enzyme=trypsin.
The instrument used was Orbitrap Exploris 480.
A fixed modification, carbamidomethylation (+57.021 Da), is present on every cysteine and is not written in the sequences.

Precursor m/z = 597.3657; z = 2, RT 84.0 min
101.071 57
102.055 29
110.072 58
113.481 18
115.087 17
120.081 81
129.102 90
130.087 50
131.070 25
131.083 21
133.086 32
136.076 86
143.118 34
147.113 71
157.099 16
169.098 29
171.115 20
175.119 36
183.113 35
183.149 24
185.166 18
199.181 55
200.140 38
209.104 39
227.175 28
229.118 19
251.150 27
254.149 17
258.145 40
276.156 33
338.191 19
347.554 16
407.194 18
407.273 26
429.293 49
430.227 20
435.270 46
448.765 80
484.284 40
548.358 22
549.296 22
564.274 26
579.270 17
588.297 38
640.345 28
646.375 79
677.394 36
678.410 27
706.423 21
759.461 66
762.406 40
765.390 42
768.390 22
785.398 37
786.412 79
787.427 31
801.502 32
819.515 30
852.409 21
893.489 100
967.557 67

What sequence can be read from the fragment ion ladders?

The precursor sits at m/z 597.3657 with charge 2+, so the neutral mass is 1192.717 Da.

The y ladder begins at 19.018 (water plus a proton) and is read from the C-terminus:
y1 147.113: +128.095 = K
y2 276.156: +129.043 = E
y? 646.375: +370.219 = an unassigned stretch
y? 759.461: +113.086 = L/I
y? 967.557: +208.096 = possibly A + H (order not shown)
From the last y ion to the intact peptide (MH+): 226.17 = maybe L/I + L/I

b series, reading in from the N-terminus, initial value a proton (1.007):
b2 227.175: +226.168 = maybe L/I + L/I
b4 435.270: +208.095 = possibly A + H (order not shown)
b5 548.358: +113.088 = L/I
b7 706.423: +158.065 = possibly A + S, or G + T (order not shown)
b8 819.515: +113.092 = L/I
MH+ minus water minus the last b ion: 356.20 = an unassigned stretch

The complement of y 276.156 lies 99.06 from b 819.515: V

Partial sequence: [226.168][208.095]L[158.065]LVEK. Read L as L or I.

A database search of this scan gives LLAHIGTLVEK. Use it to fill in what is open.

226.168 Da is LL, whose residues add up to 226.168.
208.095 Da is AH, whose residues add up to 208.096.
158.065 Da is GT, whose residues add up to 158.069.
Calculated mass 1192.718 Da; observed 1192.717 Da.

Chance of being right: 99%
Fragment annotation:
| m/z | ion |
|---|---|
| 147.113 | y_1 |
| 276.156 | y_2 |
| 646.375 | y_6 |
| 759.461 | y_7 |
| 448.765 | y_8^2 |
| 967.557 | y_9 |
| 484.284 | y_9^2 |
| 227.175 | b_2 |
| 435.270 | b_4 |
| 548.358 | b_5 |
| 706.423 | b_7 |
| 819.515 | b_8 |
| 129.102 | y_1-H2O |
| 130.087 | y_1-NH3 |
| 258.145 | y_2-H2O |
| 801.502 | b_8-H2O |
| 199.181 | a_2 |
| 102.055 | E immonium |
| 110.072 | H immonium |